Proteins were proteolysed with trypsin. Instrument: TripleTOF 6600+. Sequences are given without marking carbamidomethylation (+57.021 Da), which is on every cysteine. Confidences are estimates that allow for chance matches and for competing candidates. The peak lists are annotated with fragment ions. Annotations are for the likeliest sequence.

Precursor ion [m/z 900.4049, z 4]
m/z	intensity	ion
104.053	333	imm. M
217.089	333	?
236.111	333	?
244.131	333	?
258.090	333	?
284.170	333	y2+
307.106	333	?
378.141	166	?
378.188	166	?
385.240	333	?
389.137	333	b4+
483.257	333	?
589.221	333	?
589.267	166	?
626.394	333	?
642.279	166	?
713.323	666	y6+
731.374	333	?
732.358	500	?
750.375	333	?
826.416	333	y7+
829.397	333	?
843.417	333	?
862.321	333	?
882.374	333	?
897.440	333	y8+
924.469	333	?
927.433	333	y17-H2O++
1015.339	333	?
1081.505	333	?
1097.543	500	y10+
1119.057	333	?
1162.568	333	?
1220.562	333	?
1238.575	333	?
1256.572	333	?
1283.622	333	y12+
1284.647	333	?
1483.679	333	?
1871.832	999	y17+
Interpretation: SEDGTEFEIRDAFMVPCTETGESLAIDDQAHK, probability 0.90
Error: +0.8 ppm
Measured neutral mass: 3597.590 Da
Stretches of unproven order: S1-G4, T5-V15, P16-T20, G21-E22, S23-L24, D27-A30, H31-K32